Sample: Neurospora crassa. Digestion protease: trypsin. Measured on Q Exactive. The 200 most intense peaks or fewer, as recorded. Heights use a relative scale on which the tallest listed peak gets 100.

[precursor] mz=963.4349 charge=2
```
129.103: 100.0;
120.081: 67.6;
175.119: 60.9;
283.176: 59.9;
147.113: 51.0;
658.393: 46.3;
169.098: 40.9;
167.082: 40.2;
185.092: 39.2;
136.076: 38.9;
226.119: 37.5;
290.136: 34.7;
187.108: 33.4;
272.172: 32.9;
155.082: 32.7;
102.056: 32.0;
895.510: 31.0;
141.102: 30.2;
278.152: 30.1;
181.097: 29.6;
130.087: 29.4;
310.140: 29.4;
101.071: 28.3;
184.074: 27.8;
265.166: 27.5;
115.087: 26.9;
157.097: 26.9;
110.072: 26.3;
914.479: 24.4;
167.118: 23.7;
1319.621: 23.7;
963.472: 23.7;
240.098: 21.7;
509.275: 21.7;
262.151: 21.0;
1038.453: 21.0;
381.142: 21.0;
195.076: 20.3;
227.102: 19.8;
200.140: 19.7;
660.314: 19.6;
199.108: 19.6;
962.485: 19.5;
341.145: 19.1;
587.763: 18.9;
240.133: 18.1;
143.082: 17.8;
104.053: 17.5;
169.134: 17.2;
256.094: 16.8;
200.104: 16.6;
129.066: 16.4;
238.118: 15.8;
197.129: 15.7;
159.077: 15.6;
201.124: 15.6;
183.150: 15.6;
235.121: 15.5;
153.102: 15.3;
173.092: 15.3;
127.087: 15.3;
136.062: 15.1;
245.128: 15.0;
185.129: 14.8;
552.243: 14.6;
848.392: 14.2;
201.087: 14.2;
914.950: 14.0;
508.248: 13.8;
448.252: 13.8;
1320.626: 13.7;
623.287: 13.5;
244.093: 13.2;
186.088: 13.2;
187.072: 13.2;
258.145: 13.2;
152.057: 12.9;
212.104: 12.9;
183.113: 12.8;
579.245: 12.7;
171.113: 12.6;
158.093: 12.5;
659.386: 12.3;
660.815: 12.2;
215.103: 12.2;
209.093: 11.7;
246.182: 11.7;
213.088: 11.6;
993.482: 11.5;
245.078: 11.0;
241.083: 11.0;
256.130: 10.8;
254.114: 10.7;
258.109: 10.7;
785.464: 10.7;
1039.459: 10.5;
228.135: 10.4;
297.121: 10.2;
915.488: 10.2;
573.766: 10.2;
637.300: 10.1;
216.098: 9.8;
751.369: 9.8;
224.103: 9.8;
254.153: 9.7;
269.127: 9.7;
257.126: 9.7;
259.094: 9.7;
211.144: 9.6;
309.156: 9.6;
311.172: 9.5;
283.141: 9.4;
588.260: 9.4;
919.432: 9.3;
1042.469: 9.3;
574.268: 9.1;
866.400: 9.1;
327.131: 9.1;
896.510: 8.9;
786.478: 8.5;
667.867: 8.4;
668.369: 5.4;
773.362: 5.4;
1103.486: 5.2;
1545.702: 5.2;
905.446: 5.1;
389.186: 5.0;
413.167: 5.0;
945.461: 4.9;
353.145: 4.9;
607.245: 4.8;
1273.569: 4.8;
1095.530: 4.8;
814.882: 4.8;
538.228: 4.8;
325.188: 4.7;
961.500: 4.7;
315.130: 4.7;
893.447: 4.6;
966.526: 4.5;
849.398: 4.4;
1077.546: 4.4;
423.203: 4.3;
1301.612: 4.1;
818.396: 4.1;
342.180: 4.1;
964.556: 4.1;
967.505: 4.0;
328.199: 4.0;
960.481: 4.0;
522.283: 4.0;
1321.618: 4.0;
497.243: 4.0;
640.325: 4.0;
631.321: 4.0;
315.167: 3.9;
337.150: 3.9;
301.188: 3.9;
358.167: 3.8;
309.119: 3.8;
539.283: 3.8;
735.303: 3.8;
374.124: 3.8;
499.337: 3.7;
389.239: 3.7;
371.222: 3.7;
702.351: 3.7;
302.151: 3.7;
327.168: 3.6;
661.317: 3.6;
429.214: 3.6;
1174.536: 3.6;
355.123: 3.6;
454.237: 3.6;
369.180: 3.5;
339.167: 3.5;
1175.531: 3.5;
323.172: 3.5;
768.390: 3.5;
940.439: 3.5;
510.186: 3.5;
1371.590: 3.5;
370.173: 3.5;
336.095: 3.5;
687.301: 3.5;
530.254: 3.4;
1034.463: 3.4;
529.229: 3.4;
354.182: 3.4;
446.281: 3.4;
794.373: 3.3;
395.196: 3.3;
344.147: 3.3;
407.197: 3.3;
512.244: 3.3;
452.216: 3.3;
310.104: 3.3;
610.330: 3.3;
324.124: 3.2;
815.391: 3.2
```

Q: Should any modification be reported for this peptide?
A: Yes, it carries phosphorylation on T3.

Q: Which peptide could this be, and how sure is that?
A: KAT(+79.97)PEPAIGDDKDTEMK - 0.99

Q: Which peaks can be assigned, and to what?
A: y1 = 147.11, y2 = 278.15, y3 = 407.20, y4 = 508.25, y6 = 751.37, y7 = 866.40, y9 = 1038.45, y12 = 1319.62, y12^2 = 660.31, y14 = 1545.70, y14^2 = 773.36, b2 = 200.14, b5 = 607.25, b9 = 945.46, y1-H2O = 129.10, y1-NH3 = 130.09, y3-H2O = 389.19, y7-H2O = 848.39, y12-H2O = 1301.61, y15-H3PO4^2 = 814.88, b2-NH3 = 183.11, b3-H3PO4 = 283.18, b5-H3PO4 = 509.28, b10-H2O = 1042.47, b11-H2O^2 = 579.25, immonium E = 102.06, immonium M = 104.05, y12^2 isotope = 660.82, y12^2 2nd isotope = 661.32, y15-H3PO4^2 isotope = 815.39, y7-H2O isotope = 849.40, y9 isotope = 1039.46, y12 isotope = 1320.63, y12 2nd isotope = 1321.62

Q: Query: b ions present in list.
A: b2, b5 and b9.

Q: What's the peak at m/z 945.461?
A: For m/z 945.461, the assignment is b9: the first 9 residues (KATPEPAIG), charge 1+.

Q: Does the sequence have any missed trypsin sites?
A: n = 2; after K1 and K12.

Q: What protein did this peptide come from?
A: RanBD1 domain-containing protein (NCU16888, V5IPH6), residues 63 to 79.